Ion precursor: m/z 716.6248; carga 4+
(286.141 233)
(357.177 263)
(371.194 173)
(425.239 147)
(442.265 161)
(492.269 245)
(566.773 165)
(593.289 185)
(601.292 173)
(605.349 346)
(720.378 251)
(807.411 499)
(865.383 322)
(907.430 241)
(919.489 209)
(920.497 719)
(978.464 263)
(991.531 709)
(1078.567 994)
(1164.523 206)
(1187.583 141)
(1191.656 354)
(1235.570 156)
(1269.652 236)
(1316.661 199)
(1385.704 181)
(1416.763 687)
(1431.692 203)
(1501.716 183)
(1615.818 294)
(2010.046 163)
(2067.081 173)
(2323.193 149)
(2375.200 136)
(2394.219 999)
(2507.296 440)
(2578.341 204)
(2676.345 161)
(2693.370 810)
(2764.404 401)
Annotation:
286.14,b3
357.18,b4
371.19,internal-ADAL
492.27,y4
605.35,y5
720.38,y6
807.41,y7
920.50,y8
991.53,y9
1078.57,y10
1191.66,y11
1416.76,y14
2010.05,y19
2067.08,y20
2323.19,y23
2394.22,y24
2507.30,y25
2578.34,y26
2676.35,y27-NH3
2693.37,y27
2764.40,y28
Leading candidate: VADALANAAGHLDDLPGALSALSDLHAHK
Match probability: 0.99
PTMs: none
Calculated monoisotopic mass: 2862.4624 Da
Precursor mass error: +2.7 ppm
Bond coverage: 17 of 28
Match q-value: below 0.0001
Residues the ladder does not order: N7-A9, H11-L15, P16-A18, H26-K29

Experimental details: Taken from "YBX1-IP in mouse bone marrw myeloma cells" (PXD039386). The sample originates from Mus musculus. Proteins interacting with YBX1 were immunoprecipitated from total lysate of mouse bone marrow myeloma cells using a YBX1 antibody and identified by mass spectrometry. Digested with trypsin. Fragmentation was carried out by CID, with Q Exactive HF as the instrument.